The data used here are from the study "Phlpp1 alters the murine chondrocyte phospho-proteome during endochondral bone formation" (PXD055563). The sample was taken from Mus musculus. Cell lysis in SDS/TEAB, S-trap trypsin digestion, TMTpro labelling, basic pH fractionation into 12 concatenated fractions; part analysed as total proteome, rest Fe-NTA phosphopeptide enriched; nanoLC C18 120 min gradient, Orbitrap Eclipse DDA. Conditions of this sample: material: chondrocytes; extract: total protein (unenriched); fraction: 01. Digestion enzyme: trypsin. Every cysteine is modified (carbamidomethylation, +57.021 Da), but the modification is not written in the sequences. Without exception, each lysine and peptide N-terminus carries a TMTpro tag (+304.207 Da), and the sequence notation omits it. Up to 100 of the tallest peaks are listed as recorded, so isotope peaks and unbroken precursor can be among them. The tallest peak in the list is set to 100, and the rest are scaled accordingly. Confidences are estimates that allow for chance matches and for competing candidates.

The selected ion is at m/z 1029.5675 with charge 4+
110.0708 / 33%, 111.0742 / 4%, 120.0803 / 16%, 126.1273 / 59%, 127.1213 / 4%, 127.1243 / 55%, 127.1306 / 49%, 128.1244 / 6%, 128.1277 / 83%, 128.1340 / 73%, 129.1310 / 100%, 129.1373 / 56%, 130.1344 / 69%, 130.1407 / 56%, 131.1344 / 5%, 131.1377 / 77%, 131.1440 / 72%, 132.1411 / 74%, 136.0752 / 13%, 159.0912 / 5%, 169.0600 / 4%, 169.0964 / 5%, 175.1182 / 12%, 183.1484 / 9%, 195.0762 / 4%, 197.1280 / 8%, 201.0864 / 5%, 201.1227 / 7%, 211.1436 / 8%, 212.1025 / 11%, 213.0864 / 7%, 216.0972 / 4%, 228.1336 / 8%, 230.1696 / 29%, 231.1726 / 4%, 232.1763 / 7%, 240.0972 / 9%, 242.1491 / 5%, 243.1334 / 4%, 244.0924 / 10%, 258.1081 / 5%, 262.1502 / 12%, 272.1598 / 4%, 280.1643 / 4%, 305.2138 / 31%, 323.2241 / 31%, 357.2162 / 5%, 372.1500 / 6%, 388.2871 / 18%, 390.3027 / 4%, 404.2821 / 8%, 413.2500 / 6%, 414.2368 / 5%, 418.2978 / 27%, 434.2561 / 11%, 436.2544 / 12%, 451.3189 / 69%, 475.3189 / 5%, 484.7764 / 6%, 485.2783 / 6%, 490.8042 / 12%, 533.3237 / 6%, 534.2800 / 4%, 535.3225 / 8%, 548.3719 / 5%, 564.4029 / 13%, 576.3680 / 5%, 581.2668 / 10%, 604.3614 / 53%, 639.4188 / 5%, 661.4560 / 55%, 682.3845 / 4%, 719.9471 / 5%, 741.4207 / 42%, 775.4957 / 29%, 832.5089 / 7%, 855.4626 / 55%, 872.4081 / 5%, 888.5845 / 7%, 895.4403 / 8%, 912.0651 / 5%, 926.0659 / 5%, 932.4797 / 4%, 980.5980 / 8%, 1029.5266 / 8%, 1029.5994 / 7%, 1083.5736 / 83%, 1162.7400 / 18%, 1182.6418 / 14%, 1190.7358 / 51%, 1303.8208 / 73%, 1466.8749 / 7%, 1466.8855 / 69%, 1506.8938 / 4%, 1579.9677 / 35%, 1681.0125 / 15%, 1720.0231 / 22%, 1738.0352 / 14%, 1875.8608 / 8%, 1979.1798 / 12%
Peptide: EKNPLLYLTGIQTDQAGDISCTAEINPLK
Certainty: 0.99
Chemical formula: C163[13C]21H303N39[15N]6O57S
Calculated mass: 4114.2442 Da
Bond coverage: 15 of 28
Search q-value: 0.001
Protein: Integrin alpha-2 (Itga2, Q62469)
Location: 996-1024
Organism: Mus musculus
Ions assigned: 451.3189 = y1, 564.4029 = y2, 661.4560 = y3, 775.4957 = y4, 888.5845 = y5, 434.2561 = b1, 980.5980 = b3, 490.8042 = b3++, 1190.7358 = b5, 1303.8208 = b6, 1466.8855 = b7, 1579.9677 = b8, 1681.0125 = b9, 1738.0352 = b10, 926.0659 = b11++, 1979.1798 = b12, 1720.0231 = b10-H2O, 1162.7400 = a5, 244.0924 = internal AGD, 272.1598 = internal LTG, 372.1500 = internal DQAG, 136.0752 = imm. Y, 305.2138 = whole tag, 126.1273 = tag reporter, 127.1213 = tag reporter, 127.1243 = tag reporter, 127.1306 = tag reporter, 128.1244 = tag reporter, 128.1277 = tag reporter, 128.1340 = tag reporter, 129.1310 = tag reporter, 129.1373 = tag reporter, 130.1344 = tag reporter, 130.1407 = tag reporter, 131.1344 = tag reporter, 131.1377 = tag reporter, 131.1440 = tag reporter, 132.1411 = tag reporter